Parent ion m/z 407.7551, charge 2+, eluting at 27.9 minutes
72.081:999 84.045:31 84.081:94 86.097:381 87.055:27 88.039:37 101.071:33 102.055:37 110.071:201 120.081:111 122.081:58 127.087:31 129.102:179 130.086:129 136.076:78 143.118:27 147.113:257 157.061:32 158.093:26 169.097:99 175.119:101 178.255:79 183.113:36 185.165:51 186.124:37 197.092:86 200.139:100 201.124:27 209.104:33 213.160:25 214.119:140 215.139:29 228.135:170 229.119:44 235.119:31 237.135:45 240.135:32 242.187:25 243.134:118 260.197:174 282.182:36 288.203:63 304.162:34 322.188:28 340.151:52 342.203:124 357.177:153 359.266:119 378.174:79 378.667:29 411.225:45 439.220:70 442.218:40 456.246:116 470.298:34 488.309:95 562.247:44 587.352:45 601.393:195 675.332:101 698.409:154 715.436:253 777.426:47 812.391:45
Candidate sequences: {"VNLEVIK": "90%"}
Mods: none; Molecular formula: C37H67N9O11; Matched intensity: 72%; Observed mass: 813.496 Da
Fragment annotation: y1 147.113; y2 260.197; y3 359.266; y4 488.309; y5 601.393; y6 715.436; b2 214.119; b4 456.246; y1-H2O 129.102; y1-NH3 130.086; y2-H2O 242.187; y4-H2O 470.298; y6-NH3 698.409; b2-NH3 197.092; b4-NH3 439.220; a2 186.124; internal-VI-CO 185.165; internal-NL-CO 200.139; internal-EV-CO 201.124; internal-VI 213.160; internal-LE-CO 215.139; internal-NL 228.135; internal-EV 229.119; internal-LE 243.134; internal-LEV 342.203; internal-NLE 357.177; immonium V 72.081; immonium E-H2O 84.045; immonium K-NH3 84.081; immonium L/I 86.097; immonium N 87.055; immonium E 102.055

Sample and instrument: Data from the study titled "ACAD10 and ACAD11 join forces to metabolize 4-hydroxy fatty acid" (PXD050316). The analysed material came from Homo sapiens. The sample: material: cell lysate affinity pull-down; extract: anti-HA pull-down. Protein digestion was performed with trypsin. Data were collected with HCD fragmentation on Orbitrap Fusion Lumos.